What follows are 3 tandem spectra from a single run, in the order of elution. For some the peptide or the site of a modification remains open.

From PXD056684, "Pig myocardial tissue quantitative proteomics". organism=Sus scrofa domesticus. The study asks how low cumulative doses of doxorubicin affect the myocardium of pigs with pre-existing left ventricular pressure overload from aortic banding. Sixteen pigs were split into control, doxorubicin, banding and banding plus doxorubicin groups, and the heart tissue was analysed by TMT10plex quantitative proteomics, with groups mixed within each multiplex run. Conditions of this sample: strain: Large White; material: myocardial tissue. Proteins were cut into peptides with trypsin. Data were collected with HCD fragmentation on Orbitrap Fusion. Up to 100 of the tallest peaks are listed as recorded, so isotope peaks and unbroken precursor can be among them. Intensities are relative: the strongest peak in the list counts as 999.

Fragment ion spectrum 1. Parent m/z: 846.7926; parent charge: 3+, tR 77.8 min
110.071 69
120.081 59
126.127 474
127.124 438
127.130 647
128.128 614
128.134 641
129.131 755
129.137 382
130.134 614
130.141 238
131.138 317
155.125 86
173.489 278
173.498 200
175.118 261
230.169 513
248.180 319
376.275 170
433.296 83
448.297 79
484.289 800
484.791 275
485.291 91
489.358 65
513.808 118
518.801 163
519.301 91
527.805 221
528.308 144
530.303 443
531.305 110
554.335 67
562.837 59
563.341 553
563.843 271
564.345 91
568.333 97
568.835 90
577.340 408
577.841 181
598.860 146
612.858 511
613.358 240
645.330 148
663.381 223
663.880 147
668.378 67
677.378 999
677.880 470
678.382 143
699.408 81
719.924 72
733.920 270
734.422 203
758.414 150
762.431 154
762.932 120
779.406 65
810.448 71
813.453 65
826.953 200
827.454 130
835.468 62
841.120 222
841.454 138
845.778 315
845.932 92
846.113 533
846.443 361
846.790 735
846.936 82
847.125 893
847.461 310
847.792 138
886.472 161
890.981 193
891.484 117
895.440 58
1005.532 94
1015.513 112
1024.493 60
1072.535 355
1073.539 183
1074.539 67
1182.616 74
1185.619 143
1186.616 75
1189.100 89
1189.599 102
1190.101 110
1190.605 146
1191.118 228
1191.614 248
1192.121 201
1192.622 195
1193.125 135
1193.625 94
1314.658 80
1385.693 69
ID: [+229.1629]-K[+229.1629]H[+57.0215]ADSVAELGEQIDNLQR
Estimated confidence: fair
Interpreted peaks:
677.378 b8²⁺
847.125 p³⁺ M+1
484.289 b4²⁺
129.131 reporter ion
846.790 p³⁺
127.130 reporter ion
128.134 reporter ion
130.134 reporter ion
128.128 reporter ion
230.169 cleaved tag
612.858 b7²⁺
126.127 reporter ion
677.880 b8²⁺ M+1
530.303 y4
127.124 reporter ion
577.340 b6²⁺
129.137 reporter ion
1072.535 y9
131.138 reporter ion
847.461 p³⁺ M+2
484.791 b4²⁺ M+1
733.920 b9²⁺
175.118 y1
613.358 b7²⁺ M+1
130.141 reporter ion
841.120 p-NH3³⁺
527.805 b5²⁺
734.422 b9²⁺ M+1
826.953 b11²⁺
890.981 b12²⁺
1073.539 y9 M+1
577.841 b6²⁺ M+1
518.801 b5-H2O²⁺
886.472 y7
762.431 b10²⁺
758.414 y6
645.330 y5
528.308 b5²⁺ M+1
1185.619 y10
678.382 b8²⁺ M+2
847.792 p³⁺ M+3
841.454 p-NH3³⁺ M+1
827.454 b11²⁺ M+1
762.932 b10²⁺ M+1
891.484 b12²⁺ M+1
1015.513 y8
531.305 y4 M+1
568.333 b6-H2O²⁺
519.301 b5-H2O²⁺ M+1
485.291 b4²⁺ M+2
568.835 b6-H2O²⁺ M+1
1314.658 y11
1186.616 y10 M+1
110.071 immonium H
1385.693 y12
1074.539 y9 M+2
668.378 b8-H2O²⁺

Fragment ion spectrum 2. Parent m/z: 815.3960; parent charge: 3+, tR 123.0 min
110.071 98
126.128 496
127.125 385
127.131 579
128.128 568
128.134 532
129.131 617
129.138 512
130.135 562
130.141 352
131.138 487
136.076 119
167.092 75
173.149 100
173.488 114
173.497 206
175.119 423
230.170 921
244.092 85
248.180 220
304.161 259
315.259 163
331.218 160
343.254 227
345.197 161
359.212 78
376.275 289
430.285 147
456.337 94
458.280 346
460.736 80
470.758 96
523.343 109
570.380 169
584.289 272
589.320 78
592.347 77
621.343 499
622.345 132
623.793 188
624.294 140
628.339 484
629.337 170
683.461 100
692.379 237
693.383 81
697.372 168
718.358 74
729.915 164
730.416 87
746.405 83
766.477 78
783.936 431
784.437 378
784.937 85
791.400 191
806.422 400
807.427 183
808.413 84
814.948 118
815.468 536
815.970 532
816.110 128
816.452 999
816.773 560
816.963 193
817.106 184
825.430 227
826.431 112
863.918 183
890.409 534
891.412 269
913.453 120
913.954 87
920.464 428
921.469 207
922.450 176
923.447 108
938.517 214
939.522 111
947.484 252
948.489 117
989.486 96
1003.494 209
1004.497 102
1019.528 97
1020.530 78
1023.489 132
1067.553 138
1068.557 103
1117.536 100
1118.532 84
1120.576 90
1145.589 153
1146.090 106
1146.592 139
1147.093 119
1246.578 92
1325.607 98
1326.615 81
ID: [+229.1629]-K[+100.0160]MEGDLNEMEIQLSHANR
Estimated confidence: good
Interpreted peaks:
230.170 cleaved tag
129.131 reporter ion
127.131 reporter ion
128.128 reporter ion
130.135 reporter ion
890.409 b5
128.134 reporter ion
129.138 reporter ion
126.128 reporter ion
131.138 reporter ion
175.119 y1
127.125 reporter ion
130.141 reporter ion
458.280 b1
584.289 y5
891.412 b5 M+1
825.430 y7
938.517 y8
1003.494 b6
623.793 b8²⁺
863.918 y15²⁺
697.372 y6
430.285 a1
624.294 b8²⁺ M+1
1067.553 y9
826.431 y7 M+1
939.522 y8 M+1
1068.557 y9 M+1
1004.497 b6 M+1
1117.536 b7
110.071 immonium H
1246.578 b8
1118.532 b7 M+1
589.320 b2
718.358 b3

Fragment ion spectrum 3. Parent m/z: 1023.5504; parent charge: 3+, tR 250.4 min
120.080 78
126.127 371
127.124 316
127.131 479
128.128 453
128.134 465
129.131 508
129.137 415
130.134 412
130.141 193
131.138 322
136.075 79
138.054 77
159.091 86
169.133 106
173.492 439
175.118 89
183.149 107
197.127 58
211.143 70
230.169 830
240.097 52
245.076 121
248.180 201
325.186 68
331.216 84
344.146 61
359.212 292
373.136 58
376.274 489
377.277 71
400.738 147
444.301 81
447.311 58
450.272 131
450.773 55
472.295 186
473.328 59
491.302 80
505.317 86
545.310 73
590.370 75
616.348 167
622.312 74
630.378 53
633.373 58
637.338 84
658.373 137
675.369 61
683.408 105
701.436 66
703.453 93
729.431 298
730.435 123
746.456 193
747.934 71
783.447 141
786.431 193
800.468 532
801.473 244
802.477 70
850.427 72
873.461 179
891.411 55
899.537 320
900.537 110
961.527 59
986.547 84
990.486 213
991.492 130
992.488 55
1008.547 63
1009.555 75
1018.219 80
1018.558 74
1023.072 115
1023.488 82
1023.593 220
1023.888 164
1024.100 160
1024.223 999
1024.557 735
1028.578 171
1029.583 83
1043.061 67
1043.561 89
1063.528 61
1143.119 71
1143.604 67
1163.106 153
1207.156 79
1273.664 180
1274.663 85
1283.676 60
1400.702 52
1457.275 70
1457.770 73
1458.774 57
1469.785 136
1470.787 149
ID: [+229.1629]-LSDALAVEDEQVVPVPLNVVESSSSVR via the M+1 peak
Estimated confidence: firm
Interpreted peaks:
230.169 cleaved tag
800.468 b6
129.131 reporter ion
127.131 reporter ion
128.134 reporter ion
128.128 reporter ion
129.137 reporter ion
130.134 reporter ion
126.127 reporter ion
131.138 reporter ion
899.537 b7
127.124 reporter ion
729.431 b5
801.473 b6 M+1
130.141 reporter ion
1273.664 y12
1028.578 b8
616.348 b4
1470.787 y14 M+1
1469.785 y14
730.435 b5 M+1
900.537 b7 M+1
175.118 y1
1274.663 y12 M+1
637.338 y12²⁺
1029.583 b8 M+1
622.312 y6
545.310 b3
850.427 y8
802.477 b6 M+2
325.186 int. PLN
1143.604 b9
701.436 a5
344.146 int. VED
1063.528 y10
373.136 int. DEQ
1400.702 b11